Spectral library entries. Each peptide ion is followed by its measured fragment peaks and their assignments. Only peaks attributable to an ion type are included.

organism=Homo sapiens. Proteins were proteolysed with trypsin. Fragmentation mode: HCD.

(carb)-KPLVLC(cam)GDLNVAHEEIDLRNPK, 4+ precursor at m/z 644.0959
1113.593(10) = y9
1047.018(24) = y18^2
990.488(38) = y17^2
926.477(32) = b8
910.470(66) = y16^2
909.447(10) = b8-NH3
881.961(18) = y15^2
824.444(11) = y14^2
767.900(55) = y13^2
710.879(42) = y12^2
698.348(24) = y18^3
661.346(73) = y11^2
660.658(32) = y17^3
640.083(27) = p-NH3^4+i
639.835(19) = p-NH3^4
627.393(21) = y5
625.829(46) = y10^2
601.564(26) = y21^4+i
601.318(29) = y21^4
594.400(10) = b5
481.313(25) = b4
464.288(20) = b4-NH3
365.219(24) = b3-NH3
314.201(100) = y5^2
252.134(29) = b2-NH3
244.166(20) = y2
228.134(10) = int LN
214.119(11) = int NV
213.159(21) = int LV
211.144(39) = int PL
186.124(49) = int NV-CO
185.165(42) = int LV-CO
183.150(46) = int PL-CO
147.112(33) = y1
133.043(42) = immonium C(cam)
130.087(22) = y1-NH3
129.103(37) = y1-H2O
110.072(46) = immonium H
102.056(19) = immonium E
ID confidence: 99%